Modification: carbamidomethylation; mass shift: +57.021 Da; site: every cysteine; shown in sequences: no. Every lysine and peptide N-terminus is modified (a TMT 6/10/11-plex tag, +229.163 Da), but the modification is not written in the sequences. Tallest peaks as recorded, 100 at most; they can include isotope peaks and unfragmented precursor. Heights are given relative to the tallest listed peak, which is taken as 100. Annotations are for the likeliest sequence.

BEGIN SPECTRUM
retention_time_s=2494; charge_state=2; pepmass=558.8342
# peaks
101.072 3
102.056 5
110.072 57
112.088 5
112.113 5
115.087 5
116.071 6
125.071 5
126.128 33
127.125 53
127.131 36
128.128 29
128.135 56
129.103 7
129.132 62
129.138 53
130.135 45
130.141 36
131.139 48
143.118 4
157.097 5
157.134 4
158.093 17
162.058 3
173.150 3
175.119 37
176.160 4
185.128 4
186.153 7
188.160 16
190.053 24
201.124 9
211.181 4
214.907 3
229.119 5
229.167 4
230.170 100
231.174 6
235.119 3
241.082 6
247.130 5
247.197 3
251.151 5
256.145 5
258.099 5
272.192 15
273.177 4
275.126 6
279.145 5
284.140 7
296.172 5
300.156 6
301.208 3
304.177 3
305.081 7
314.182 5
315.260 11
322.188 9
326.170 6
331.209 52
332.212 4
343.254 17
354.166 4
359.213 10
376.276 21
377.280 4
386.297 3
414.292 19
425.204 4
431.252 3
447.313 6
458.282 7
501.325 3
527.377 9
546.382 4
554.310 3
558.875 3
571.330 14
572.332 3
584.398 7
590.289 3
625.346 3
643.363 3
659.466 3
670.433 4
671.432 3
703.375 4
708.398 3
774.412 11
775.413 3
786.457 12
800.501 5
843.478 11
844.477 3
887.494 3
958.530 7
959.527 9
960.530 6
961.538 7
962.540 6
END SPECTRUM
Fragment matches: 230.17: cleaved tag | 129.13: reporter ion | 128.14: reporter ion | 129.14: reporter ion | 127.13: reporter ion | 331.21: y3 | 131.14: reporter ion | 130.14: reporter ion | 175.12: y1 | 130.14: reporter ion | 127.13: reporter ion | 126.13: reporter ion | 128.13: reporter ion | 414.29: b2 | 343.25: b1 | 158.09: y1-17 | 786.46: b6 | 315.26: a1 | 774.41: y8 | 843.48: b7 | 527.38: b3 | 584.40: b4 | 231.17: cleaved tag isotope | 314.18: y3-17 | 112.09: Imm-R-17 | 703.38: y7 | 332.21: y3 isotope | 386.30: a2 | 775.41: y8 isotope | 590.29: y6 | 844.48: b7 isotope
Peptide matches:
* LALGSDGVR, very strong
Precursor mass error: +3.3 ppm
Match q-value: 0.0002
Protein match: Unconventional myosin-Ic (Myo1c, Q9WTI7)
Organism: Mus musculus
Observed mass: 1115.654 Da

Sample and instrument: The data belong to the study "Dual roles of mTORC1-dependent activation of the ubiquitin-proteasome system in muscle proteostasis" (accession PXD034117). The specimen is from Mus musculus. Proteins were cut into peptides with trypsin. Analysis was carried out on Q Exactive HF.